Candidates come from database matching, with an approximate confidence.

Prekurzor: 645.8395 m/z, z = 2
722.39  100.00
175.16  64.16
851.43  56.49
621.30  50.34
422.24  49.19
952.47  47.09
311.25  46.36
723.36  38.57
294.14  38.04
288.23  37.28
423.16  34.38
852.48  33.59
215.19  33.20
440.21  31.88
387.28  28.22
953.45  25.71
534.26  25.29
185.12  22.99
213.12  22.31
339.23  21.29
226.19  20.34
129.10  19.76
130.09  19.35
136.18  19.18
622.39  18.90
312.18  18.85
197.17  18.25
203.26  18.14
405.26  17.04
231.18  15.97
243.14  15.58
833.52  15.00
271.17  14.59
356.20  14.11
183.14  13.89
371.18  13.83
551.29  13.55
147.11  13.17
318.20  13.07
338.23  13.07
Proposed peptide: (-nh3)-QNITETSFVLR
Chance of being right: 99%
Modified residues: ammonia loss on the N-terminus
Chemical formula: C57H91N15O19
Calculated monoisotopic mass: 1289.6616 Da
Precursor mass error: +2.2 ppm
Explained intensity: 65%
Source protein: Syntaxin-binding protein 5 (Stxbp5, Q8K400)
Location: 938-948
Residues whose order the peaks leave open: Q1-N2
Annotation: y1 175.16 | b2 226.19 | y2-NH3 271.17 | y2 288.23 | a3 or y5^2+ 311.25 | b3 339.23 | y3 387.28 | b4-H2O 422.24 | b4 440.21 | y4 534.26 | b5-H2O 551.29 | y5 621.30 | y5 M+1 622.39 | y6 722.39 | y6 M+1 723.36 | y7-H2O 833.52 | y7 851.43 | y7 M+1 852.48 | y8 952.47 | y8 M+1 953.45

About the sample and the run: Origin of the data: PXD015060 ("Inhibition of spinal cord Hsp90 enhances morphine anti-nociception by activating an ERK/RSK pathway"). Sample species: Mus musculus. Recorded for this sample: material: spinal cord lysate; extract: SDS-PAGE gel slice, in-gel trypsin digest. The peptides were measured on Orbitrap Fusion Lumos. Expect fragment mass errors of up to 0.5 m/z.